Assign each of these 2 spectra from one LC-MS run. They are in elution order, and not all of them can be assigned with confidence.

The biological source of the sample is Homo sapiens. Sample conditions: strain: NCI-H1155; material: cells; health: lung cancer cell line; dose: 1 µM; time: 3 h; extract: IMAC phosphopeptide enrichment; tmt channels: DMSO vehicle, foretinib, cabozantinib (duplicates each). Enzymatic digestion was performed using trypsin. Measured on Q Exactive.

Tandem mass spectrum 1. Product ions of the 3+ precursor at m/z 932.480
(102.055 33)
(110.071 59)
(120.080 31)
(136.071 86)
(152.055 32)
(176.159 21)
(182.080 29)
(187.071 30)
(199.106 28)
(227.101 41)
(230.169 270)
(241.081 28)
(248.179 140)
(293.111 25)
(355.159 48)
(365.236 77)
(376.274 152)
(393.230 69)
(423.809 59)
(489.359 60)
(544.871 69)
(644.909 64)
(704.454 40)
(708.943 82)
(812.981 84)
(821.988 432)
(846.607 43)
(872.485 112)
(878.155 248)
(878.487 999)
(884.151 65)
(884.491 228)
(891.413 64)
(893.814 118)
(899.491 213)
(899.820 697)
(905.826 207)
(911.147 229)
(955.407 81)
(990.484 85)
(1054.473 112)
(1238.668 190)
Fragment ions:
376.274 → y(1)
489.359 → y(2)
846.607 → y(3)
423.809 → y(3)++
544.871 → y(5)++
644.909 → y(7)++
708.943 → y(8)++
821.988 → y(10)++
393.230 → b(1)
812.981 → y(10)-H2O++
955.407 → b(6)-H3PO4
1054.473 → b(7)-H3PO4
365.236 → a(1)
899.491 → parent-H3PO4+++
355.159 → internal PEQ
102.055 → immonium E
230.169 → whole tag
899.820 → parent-H3PO4+++ 13C
What it could be: {"[TMT6plex]-YM[Oxidation]SQMS[Phospho]VPEQAELEK[TMT6plex]LK[TMT6plex] as its M+1 isotope": 0.35, "[TMT6plex]-YM[Oxidation]S[Phospho]QMSVPEQAELEK[TMT6plex]LK[TMT6plex] as its M+1 isotope": 0.30, "[TMT6plex]-YMS[Phospho]QM[Oxidation]SVPEQAELEK[TMT6plex]LK[TMT6plex] as its M+1 isotope": 0.30}
Same sequence; the site is what is uncertain.
Measured neutral mass: 2794.418 Da (M+1 peak)

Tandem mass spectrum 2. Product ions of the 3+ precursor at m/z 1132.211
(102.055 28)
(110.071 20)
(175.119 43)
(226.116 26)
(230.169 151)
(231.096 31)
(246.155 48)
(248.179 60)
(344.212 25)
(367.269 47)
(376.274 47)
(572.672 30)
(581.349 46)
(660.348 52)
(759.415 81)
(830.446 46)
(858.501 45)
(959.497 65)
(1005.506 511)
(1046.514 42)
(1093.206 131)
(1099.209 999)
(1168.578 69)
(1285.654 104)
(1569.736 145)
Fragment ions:
175.119 → y(1)
246.155 → y(2)
344.212 → b(1)
660.348 → b(5)
759.415 → b(6)
830.446 → b(7)
959.497 → b(8)
1046.514 → b(9)
1285.654 → b(12)-H3PO4
1099.209 → parent-H3PO4+++
226.116 → internal PQ
102.055 → immonium E
230.169 → whole tag
What it could be: {"[+229.1629]-NGSTAVAESVAS[+79.9663]PQK[+229.1629]TMSVLSC[+58.0055]IC[+58.0055]EAR as its M+1 isotope": 0.60, "[+229.1629]-NGSTAVAESVASPQK[+229.1629]TMSVLS[+79.9663]C[+58.0055]IC[+58.0055]EAR as its M+1 isotope": 0.10, "[+229.1629]-NGSTAVAESVASPQK[+229.1629]TMS[+79.9663]VLSC[+58.0055]IC[+58.0055]EAR as its M+1 isotope": 0.10, "something else": 0.20}
Same sequence; the site is what is uncertain.
Measured neutral mass: 3393.611 Da (M+1 peak)